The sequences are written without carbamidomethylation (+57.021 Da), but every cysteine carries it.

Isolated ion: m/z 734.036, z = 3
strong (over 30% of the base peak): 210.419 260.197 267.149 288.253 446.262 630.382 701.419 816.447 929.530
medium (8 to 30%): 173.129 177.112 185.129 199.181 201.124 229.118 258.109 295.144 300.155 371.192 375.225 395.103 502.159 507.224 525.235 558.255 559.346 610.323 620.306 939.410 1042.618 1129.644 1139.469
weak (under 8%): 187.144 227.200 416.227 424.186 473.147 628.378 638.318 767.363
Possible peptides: {"FFETIEN(deam)GMSILDAALADLK as its M+1 isotope": "high"}
PTMs: deamidation on N7 | Backbone bonds with an ion: 16 of 19 | Neutral mass: 2199.086 Da (M+1 peak) | Order not fixed by the main ion series: N7-G8, L19-K20
Peaks accounted for:
260.20	y2
375.23	y3
446.26	y4
559.35	y5
630.38	y6
701.42	y7
816.45	y8
929.53	y9
1042.62	y10
1129.64	y11
295.14	b2
424.19	b3
525.24	b4
638.32	b5
767.36	b6
939.41	b8
507.22	b4-H2O
620.31	b5-H2O
1139.47	b10-H2O
267.15	a2
610.32	a5
173.13	int. SI-CO
185.13	int. AL
201.12	int. SI
229.12	int. LD
258.11	int. DAA
300.16	int. LDA
371.19	int. LDAA

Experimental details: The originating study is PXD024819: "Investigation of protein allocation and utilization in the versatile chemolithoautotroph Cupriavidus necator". Organism(s): Cupriavidus necator H16. Sample conditions: strain: H16 (DSM 428); genome: GCA_000009285.2; material: whole cells; setting: chemostat steady state; medium: minimal medium, ammonium limitation (fructose carbon source); dilution rate: 0.25 per hour. Proteolytic enzyme: trypsin. Spectra were recorded on Q Exactive HF using HCD fragmentation.